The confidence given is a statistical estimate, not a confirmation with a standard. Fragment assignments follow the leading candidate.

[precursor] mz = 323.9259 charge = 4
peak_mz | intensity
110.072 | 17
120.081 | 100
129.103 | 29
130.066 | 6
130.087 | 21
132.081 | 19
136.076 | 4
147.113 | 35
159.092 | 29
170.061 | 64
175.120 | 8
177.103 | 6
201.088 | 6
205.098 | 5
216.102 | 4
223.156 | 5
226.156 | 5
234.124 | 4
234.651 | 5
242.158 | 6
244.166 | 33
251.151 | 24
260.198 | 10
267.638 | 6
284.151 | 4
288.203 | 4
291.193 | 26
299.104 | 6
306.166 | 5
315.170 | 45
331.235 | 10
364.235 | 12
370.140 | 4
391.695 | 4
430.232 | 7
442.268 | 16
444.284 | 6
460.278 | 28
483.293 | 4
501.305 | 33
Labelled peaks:
mz,ion
120.081,imm F
147.113,y1
129.103,y1-H2O
251.151,b2
130.087,y1-NH3
110.072,imm H
364.235,b3
430.232,y4
223.156,a2
284.151,y5 2+
391.695,y8 2+
Candidates, best first:
#1 LHIFSGAHGPEK (98%)
Molecular formula: C59H89N17O16; Calculated mass: 1291.6673 Da; Error: +5.5 ppm; Matched intensity: 39%; Bonds covered: 6 of 11; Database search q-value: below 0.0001; Source protein: Mediator of DNA damage checkpoint protein 1 (MDC1, Q14676)

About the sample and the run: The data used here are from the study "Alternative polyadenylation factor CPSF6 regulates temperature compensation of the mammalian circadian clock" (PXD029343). The biological source of the sample is Homo sapiens. The sample: strain: U-2 OS; material: cells. Digestion was done with trypsin. Recorded with HCD fragmentation (instrument: Q Exactive HF).